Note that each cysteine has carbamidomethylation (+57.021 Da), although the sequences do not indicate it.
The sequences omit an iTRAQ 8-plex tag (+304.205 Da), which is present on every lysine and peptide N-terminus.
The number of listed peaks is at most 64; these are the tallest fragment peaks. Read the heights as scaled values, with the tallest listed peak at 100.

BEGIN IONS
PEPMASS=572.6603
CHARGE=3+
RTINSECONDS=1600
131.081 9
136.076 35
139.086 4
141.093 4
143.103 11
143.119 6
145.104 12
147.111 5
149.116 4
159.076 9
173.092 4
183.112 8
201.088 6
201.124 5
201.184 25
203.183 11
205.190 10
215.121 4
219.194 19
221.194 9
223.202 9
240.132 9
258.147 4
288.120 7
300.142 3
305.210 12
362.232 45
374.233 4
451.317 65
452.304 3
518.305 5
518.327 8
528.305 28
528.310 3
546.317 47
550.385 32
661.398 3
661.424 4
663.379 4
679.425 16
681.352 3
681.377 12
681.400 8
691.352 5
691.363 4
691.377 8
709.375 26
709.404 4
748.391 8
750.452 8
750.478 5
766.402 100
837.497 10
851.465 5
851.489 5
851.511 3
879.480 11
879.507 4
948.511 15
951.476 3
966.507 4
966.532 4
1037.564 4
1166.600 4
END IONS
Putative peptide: GPSYGLSAEVK [99%]
PTMs: only the fixed ones
Formula: C63[13C]14H126N18[15N]2O23
Monoisotopic mass: 1714.9715 Da
Intensity explained: 67%
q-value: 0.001
Residues the ladder does not order: P2-S3
Annotation: {"766.402": "b5", "451.317": "y1", "546.317": "b3", "362.232": "b1", "136.076": "Y immonium", "550.385": "y2", "709.375": "b4", "679.425": "y3", "948.511": "b7-H2O", "305.210": "tag ion", "879.480": "b6", "837.497": "y5", "131.081": "SA-CO internal", "159.076": "SA internal", "183.112": "LS-H2O internal", "748.391": "b5-H2O", "691.377": "b4-H2O", "518.327": "a3", "288.120": "SAE internal", "201.088": "AE internal", "851.489": "a6", "750.478": "y4", "201.124": "LS internal", "661.424": "y3-H2O", "966.532": "b7", "173.092": "AE-CO internal", "1166.600": "b9", "1037.564": "b8", "528.310": "b3-H2O"}

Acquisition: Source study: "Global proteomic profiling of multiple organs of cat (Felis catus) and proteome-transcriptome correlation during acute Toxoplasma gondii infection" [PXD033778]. Sample origin: Felis catus. Conditions of this sample: time: 7 days post-infection. The digesting enzyme was trypsin. Analysis was carried out on TripleTOF 5600.